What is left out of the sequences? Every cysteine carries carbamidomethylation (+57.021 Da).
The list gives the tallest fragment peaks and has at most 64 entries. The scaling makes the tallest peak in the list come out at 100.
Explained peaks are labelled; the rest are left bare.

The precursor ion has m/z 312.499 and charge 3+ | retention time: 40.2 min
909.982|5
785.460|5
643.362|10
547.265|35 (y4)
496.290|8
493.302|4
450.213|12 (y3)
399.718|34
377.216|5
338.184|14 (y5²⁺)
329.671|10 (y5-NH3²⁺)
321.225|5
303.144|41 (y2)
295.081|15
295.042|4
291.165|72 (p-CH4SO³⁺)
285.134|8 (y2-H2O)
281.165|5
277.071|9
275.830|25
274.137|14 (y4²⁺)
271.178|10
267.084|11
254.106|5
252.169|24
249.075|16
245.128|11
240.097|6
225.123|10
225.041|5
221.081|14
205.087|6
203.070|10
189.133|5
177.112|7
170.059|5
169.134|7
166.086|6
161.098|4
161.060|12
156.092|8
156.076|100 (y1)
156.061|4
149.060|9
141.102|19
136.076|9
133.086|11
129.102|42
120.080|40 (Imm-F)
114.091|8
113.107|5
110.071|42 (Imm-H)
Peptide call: M[Oxidation]IKPFFH
Confidence: secure
Elemental formula: C46H66N10O9S | Matched intensity: 48% | Cleavages seen: 5 of 6 | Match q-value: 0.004 | From protein: Thioredoxin (TXN, P10599) | Cleavage: one end was not made by the enzyme | Order not shown by the fragments: M1-I2

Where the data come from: Sample origin: Homo sapiens. The protein sample was treated with trypsin for digestion. MS instrument: Orbitrap Exploris 480 | fragmentation: HCD.